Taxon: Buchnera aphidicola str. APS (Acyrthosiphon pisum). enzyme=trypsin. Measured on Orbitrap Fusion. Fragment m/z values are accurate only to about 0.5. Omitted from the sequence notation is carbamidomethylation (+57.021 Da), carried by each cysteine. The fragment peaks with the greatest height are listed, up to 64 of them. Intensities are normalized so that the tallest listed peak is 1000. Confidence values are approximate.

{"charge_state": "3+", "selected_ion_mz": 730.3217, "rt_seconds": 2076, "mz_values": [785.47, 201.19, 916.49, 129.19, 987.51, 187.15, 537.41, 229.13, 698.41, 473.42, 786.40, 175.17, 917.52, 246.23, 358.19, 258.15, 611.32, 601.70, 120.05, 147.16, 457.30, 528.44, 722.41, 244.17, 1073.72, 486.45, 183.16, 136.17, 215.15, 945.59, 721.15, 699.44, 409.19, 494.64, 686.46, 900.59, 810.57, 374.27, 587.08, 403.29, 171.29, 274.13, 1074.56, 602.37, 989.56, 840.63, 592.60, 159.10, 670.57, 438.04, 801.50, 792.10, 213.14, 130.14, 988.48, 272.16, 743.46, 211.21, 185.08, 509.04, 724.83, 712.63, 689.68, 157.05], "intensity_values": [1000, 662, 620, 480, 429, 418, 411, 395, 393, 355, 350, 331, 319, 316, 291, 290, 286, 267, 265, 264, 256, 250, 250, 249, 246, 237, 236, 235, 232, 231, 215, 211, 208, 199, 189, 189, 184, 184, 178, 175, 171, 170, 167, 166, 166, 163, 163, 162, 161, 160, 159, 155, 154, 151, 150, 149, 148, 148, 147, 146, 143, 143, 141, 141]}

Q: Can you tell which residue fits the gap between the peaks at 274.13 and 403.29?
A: gap=129.16; residue=glutamate (E); residue mass=129.04

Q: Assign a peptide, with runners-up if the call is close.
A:
1. CIEKDIDAAGEAMSSSDSFR 99%

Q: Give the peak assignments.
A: 120.05 (imm. F), 175.17 (y1), 246.23 (a2), 274.13 (b2), 403.29 (b3), 409.19 (y3), 438.04 (b7(2+)), 473.42 (b8(2+)), 509.04 (b9(2+)), 528.44 (b10-H2O(2+)), 537.41 (b10(2+)), 611.32 (y5), 698.41 (y6), 699.44 (y6 iso1), 785.47 (y7), 786.40 (y7 iso1), 916.49 (y8), 917.52 (y8 iso1), 945.59 (b8), 987.51 (y9), 988.48 (y9 iso1), 1073.72 (b10), 1074.56 (b10 iso1)

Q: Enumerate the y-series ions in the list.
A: y1, y3, y5, y6, y7, y8 and y9.

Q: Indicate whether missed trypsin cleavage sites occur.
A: Yes; the enzyme missed 1, after K4.